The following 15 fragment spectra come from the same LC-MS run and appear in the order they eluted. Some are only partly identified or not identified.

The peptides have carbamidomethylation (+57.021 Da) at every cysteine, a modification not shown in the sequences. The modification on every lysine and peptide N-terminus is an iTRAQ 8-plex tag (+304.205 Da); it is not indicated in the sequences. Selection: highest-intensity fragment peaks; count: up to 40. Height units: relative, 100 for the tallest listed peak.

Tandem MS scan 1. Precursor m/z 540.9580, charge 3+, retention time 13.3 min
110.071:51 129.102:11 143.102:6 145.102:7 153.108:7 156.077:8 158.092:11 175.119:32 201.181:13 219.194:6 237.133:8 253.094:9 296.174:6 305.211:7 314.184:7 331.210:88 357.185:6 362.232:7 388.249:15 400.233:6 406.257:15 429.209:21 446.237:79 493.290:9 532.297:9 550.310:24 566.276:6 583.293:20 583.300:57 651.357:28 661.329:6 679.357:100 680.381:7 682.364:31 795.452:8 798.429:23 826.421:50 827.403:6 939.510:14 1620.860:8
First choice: TSGEFLVHN(+0.98)GVR, very strong, 99%
Precursor mass error: -3.2 ppm; Stretches of unproven order: G10-V11
Annotated peaks: imm(H) (110.071), y1-NH3 (158.092), y1 (175.119), int(VH) (237.133), int(HN(+0.98)) (253.094), intact tag (305.211), y3-NH3 (314.184), y3 (331.210), b1 (406.257), y4-NH3 (429.209), y4 (446.237), b2 (493.290), b3-H2O (532.297), b3 (550.310), y5-NH3 (566.276), y5 (583.293), b4 (679.357), y6 (682.364), y7 (795.452), a5 (798.429), b5 (826.421), b6 (939.510), prec (1620.860)

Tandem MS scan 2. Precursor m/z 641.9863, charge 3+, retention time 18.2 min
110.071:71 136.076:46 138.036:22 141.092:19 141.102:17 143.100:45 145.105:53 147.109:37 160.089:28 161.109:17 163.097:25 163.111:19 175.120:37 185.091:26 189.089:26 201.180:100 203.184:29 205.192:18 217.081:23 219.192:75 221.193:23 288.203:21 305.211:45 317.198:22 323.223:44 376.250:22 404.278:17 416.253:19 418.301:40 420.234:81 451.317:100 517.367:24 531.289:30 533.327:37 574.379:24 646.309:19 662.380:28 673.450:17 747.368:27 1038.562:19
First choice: DLETEDGLTN(+0.98)DQLR, strong, 95%
Precursor mass error: -0.3 ppm; Protein: acetyl-CoA carboxytransferase (accA2, E6Y6R9); Stretches of unproven order: E3-L8, D11-Q12
Annotated peaks: y1 (175.120), y2 (288.203), intact tag (305.211), b1 (420.234), y4 (531.289), b2 (533.327), y5 (646.309), y6 (747.368)

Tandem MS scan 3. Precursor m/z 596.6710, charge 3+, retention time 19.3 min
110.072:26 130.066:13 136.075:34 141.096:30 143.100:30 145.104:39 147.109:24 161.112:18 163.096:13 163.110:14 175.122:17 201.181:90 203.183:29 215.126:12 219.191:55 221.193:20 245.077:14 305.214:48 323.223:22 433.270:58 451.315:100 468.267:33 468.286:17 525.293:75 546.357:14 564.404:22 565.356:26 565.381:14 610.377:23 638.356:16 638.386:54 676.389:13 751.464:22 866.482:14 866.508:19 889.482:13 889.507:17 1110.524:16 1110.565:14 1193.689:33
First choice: QLYN(+0.98)DGDILK, weak, 45% or QLYNDGDILK via the M+1 peak, weak, 45%
The 1 Da shift has two readings: isotope or deamidation.
Protein: Eukaryotic translation initiation factor 3 subunit E (Ahy_A03g015513, A0A445E0S1)
Annotated peaks (top candidate): imm(Y) (136.075), intact tag (305.214), b1 (433.270), y1 (451.315), b2 (546.357), y2 (564.404)

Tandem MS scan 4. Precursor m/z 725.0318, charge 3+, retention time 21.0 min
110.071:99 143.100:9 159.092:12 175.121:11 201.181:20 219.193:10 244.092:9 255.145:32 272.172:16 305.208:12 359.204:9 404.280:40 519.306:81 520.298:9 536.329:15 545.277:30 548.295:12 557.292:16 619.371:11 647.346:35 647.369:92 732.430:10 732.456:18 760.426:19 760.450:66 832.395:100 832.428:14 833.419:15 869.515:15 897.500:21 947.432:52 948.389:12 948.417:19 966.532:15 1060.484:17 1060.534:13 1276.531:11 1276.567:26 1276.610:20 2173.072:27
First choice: VDQLHSEIN(+0.98)GTEWSPR, very strong, 99%
Precursor mass error: -0.8 ppm; Stretches of unproven order: S6-E7, G10-E12
Annotated peaks: imm(H) (110.071), imm(W) (159.092), y1 (175.121), int(DQ) (244.092), y2-NH3 (255.145), y2 (272.172), y3 (359.204), b1 (404.280), b2 (519.306), y4 (545.277), b7-H2O++ (548.295), b7++ (557.292), a3 (619.371), b3 (647.369), a4 (732.456), b4 (760.450), y7 (832.395), a5 (869.515), b5 (897.500), y8 (947.432), b6-H2O (966.532), y11 (1276.567), prec (2173.072)

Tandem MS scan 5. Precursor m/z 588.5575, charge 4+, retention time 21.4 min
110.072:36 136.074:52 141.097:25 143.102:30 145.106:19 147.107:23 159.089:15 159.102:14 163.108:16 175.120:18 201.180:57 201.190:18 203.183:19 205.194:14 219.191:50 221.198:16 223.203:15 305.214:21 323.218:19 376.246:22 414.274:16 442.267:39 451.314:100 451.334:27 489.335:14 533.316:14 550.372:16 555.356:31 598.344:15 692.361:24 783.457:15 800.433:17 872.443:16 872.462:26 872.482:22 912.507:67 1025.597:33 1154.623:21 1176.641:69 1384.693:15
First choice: HILDEIEN(+0.98)GGPAAMM(+15.99)K, strong, 90%
Precursor mass error: -4.8 ppm; Protein: Ankyrin repeat domain-containing protein 2B (Ahy_A05g021723, A0A445CY91); Stretches of unproven order: L3-D4, N8-G10, P11-A12, A13-M14
Annotated peaks: imm(H) (110.072), a1 (414.274), b1 (442.267), y1 (451.314), b2 (555.356), y2 (598.344), b10++ (692.361), b4 (783.457), y4 (800.433), b5 (912.507), b6 (1025.597), b7 (1154.623)

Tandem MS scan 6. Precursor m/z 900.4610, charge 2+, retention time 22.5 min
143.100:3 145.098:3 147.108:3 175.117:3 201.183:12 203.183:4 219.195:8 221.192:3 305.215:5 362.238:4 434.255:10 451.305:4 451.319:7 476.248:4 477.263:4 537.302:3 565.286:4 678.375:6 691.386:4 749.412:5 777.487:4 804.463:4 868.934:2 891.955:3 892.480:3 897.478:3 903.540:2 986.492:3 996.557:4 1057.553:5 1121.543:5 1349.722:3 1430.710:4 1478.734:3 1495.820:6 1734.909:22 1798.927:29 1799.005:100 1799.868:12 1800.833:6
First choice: EMLAGAALM(+15.99)DEATR via the M+1 peak, weak, 60%
Annotated peaks: y1 (175.117), b1 (434.255), y4 (476.248), a2 (537.302), b2 (565.286), b3 (678.375), b4 (749.412), y11 (1121.543)

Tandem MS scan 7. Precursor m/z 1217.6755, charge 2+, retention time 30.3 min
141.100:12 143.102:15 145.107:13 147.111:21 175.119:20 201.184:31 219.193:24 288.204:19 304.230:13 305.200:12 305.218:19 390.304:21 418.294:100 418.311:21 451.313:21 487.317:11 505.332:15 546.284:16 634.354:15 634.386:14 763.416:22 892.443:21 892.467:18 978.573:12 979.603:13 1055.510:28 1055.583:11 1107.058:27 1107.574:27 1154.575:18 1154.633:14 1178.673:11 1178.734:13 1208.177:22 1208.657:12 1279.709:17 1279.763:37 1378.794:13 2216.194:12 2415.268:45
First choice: ISEEEYVTSIKEEIR via the M+1 peak, very strong, 99%
Stretches of unproven order: T8-I10
Annotated peaks: y1 (175.119), y2 (288.204), a1 (390.304), b1 (418.294), b2-H2O (487.317), b2 (505.332), y4 (546.284), b4 (763.416), b5 (892.467), y5 (978.573), b6 (1055.510), b7 (1154.575), prec-H2O++ (1208.177), prec-NH3++ (1208.657), y8 (1279.763), y9 (1378.794)

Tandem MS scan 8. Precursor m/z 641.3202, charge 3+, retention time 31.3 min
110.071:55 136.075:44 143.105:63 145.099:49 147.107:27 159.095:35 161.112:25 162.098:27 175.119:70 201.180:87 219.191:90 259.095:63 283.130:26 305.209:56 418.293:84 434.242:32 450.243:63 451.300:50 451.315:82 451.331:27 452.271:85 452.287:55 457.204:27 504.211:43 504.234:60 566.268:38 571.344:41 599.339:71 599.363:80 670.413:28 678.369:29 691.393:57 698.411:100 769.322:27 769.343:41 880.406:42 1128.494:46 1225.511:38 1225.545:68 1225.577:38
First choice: LTGDFSDDSLDFQR via the M+2 peak, moderate, 75%
Annotated peaks: y1 (175.119), intact tag (305.209), b1 (418.293), y3 (450.243), y5 (678.369), b4 (691.393), y7 (880.406)

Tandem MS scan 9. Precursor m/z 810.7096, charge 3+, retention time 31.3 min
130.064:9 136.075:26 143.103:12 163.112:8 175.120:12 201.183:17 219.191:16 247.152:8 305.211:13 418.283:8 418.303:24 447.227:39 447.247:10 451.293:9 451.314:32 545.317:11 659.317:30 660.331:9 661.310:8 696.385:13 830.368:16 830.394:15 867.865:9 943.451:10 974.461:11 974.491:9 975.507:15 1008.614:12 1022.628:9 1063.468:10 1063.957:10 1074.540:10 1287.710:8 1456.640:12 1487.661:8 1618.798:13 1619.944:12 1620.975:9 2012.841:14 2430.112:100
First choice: IYDYDVYNDLGNPDSNAR and a sodium ion in place of a proton (+21.982 Da), position not fixed by the fragments, weak, 40%
Annotated peaks: imm(Y) (136.075), y1 (175.120), intact tag (305.211), b1 (418.303), y4 (447.227), y6 (659.317), b3 (696.385), y8 (830.368), y15++ (867.865), y9 (943.451), b5 (974.491), y13 (1456.640), b9 (1487.661), y17 (2012.841), prec (2430.112)

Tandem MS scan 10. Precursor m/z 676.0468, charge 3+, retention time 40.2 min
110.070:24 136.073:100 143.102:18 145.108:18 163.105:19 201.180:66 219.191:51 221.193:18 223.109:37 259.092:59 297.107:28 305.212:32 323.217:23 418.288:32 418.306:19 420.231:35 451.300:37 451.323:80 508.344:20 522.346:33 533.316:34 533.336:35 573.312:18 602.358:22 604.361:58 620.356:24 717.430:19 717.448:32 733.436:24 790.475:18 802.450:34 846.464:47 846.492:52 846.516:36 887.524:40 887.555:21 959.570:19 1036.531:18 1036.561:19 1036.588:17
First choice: DLALELVEN(-17.03)GYAK, moderate, 70%
Annotated peaks: imm(Y) (136.073), intact tag (305.212), y5++ (420.231), y1 (451.323), y2 (522.346), b2 (533.316), b3 (604.361), b4 (717.448), b5 (846.492), b6 (959.570)

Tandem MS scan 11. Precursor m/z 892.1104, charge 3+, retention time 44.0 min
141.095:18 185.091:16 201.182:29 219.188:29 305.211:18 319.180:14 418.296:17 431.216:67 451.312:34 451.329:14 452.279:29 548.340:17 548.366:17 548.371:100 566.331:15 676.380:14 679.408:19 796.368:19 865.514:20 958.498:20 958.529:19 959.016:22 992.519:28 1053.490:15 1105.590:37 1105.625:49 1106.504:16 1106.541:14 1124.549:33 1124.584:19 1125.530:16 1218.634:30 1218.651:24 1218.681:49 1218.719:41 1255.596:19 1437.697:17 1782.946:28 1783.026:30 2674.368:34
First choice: unknown

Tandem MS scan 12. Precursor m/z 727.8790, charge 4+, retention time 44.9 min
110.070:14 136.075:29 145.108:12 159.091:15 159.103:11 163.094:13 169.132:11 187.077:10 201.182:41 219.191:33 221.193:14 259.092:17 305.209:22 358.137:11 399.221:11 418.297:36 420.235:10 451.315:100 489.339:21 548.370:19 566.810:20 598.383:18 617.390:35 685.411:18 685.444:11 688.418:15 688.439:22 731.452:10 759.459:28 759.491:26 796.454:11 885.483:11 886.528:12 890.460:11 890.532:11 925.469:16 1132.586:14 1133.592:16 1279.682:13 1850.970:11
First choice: LAQAAMGNAFLLQGGDCAESFK via the M+1 peak, strong, 95%
Stretches of unproven order: M6-A9, L11-C17, A18-E19
Annotated peaks: intact tag (305.209), y4-NH3++ (399.221), b1 (418.297), y1 (451.315), b2 (489.339), y2 (598.383), b3 (617.390), y3 (685.411), b4 (688.439), b5 (759.459), y4-H2O (796.454), y5 (885.483), b9 (1132.586), b9 iso1 (1133.592), b10 (1279.682)

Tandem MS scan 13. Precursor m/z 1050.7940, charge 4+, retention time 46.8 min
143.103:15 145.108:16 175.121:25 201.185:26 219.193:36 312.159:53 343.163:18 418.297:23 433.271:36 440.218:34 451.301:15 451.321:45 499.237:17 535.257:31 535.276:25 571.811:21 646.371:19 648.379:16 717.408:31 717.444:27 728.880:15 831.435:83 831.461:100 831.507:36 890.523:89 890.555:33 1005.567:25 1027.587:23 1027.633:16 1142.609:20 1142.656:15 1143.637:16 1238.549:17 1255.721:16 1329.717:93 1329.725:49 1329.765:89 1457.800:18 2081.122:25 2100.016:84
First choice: QGGVANPVDINSSVSAVDEDIEQAGLPAGVDPENVK via the M+1 peak, moderate, 80%
Annotated peaks: int(DIN) (343.163), b1 (433.271), y1 (451.321), b4 (646.371), b5 (717.408), b6 (831.461), y5 (890.523), y6 (1005.567), b8 (1027.587), b9 (1142.609), y8-H2O (1143.637), y10 (1329.725)

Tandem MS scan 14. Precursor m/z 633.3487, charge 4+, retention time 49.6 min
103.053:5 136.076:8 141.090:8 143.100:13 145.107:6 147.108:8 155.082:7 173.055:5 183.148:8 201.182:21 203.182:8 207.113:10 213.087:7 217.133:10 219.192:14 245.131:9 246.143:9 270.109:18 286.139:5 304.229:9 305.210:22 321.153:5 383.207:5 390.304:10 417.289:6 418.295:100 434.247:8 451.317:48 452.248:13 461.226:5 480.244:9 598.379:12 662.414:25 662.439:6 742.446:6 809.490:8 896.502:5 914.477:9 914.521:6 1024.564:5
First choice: LPFFSQPDGPLIGN(+0.98)GSFK, strong, 95%
Precursor mass error: -2.8 ppm; Stretches of unproven order: P2-F3, P7-I12, G13-N14, G15-S16
Annotated peaks: int(GP) (155.082), int(DG) (173.055), int(PD) (213.087), int(PDG) (270.109), int(IGN(+0.98)) (286.139), intact tag (305.210), a1 (390.304), b1 (418.295), y1 (451.317), int(PDGPL) (480.244), y2 (598.379), b3 (662.414), y4 (742.446), b4 (809.490), b5 (896.502), y6 (914.477), b6 (1024.564)

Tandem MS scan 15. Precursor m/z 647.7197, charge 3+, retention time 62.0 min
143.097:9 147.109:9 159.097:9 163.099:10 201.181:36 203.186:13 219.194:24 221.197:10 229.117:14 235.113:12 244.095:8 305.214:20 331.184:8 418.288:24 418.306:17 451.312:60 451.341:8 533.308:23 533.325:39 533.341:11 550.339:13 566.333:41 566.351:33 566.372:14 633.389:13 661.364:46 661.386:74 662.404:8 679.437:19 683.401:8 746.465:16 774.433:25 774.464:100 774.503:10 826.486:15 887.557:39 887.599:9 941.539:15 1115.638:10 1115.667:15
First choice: IN(+0.98)QLIIDFLDK, very strong, 99%
Precursor mass error: -3.7 ppm; Stretches of unproven order: none
Annotated peaks: int(N(+0.98)Q) (244.095), intact tag (305.214), b1 (418.306), y1 (451.312), b2 (533.325), y2 (566.351), a3 (633.389), b3 (661.386), y3-NH3 (662.404), y3 (679.437), b4 (774.464), y4 (826.486), b5 (887.557), y5 (941.539), b7 (1115.667)

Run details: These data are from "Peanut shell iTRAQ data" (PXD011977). The biological material was derived from Arachis hypogaea. Enzyme used for proteolysis: trypsin. Instrument: TripleTOF 5600.